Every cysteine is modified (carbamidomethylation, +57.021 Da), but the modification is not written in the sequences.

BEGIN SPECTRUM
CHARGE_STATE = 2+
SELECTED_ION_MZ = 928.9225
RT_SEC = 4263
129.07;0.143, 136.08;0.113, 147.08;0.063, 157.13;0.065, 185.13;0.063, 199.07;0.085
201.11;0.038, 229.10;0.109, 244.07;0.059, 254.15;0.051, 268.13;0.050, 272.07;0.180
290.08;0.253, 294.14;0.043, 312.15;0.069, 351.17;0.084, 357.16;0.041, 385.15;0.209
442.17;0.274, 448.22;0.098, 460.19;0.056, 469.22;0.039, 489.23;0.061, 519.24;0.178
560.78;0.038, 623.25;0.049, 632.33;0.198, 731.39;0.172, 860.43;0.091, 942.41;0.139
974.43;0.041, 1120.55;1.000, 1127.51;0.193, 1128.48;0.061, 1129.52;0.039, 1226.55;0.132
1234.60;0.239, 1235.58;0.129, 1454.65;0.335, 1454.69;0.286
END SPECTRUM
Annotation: [(136.08, "imm. Y"), (272.07, "b2-H2O"), (290.08, "b2"), (385.15, "b3-H2O"), (442.17, "b4-H2O"), (448.22, "internal LGYN"), (460.19, "b4"), (489.23, "internal PYEV"), (519.24, "y4"), (560.78, "y9++"), (623.25, "b5"), (632.33, "y5"), (731.39, "y6"), (860.43, "y7"), (1120.55, "y9"), (1234.60, "y10"), (1454.69, "y12")]
Proposed sequence: ECLGYNPYEVLDEQK
Confidence: almost certain
Mods: only the fixed ones
Chemical formula: C81H121N19O29S
Precursor mass error: +0.3 ppm
Intensity explained: 63%
Bonds covered: 9 of 14
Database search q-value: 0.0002
Observed mass: 1855.830 Da
Order not shown by the fragments: E1-C2, P7-Y8, D12-K15

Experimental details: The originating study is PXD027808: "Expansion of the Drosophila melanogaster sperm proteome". Sample source (organism): Drosophila melanogaster. Proteomic analysis of sperm isolated from seminal vesicles of Drosophila melanogaster males to expand the sperm proteome. Sperm came from 7-day-old virgin and mated males, about 300 males pooled per replicate, with two biological replicates per condition planned. Sample details: strain: w1118; material: sperm from seminal vesicles; time: 7 days old; medium: cornmeal medium. The protease here was trypsin. Spectrometer: Q Exactive.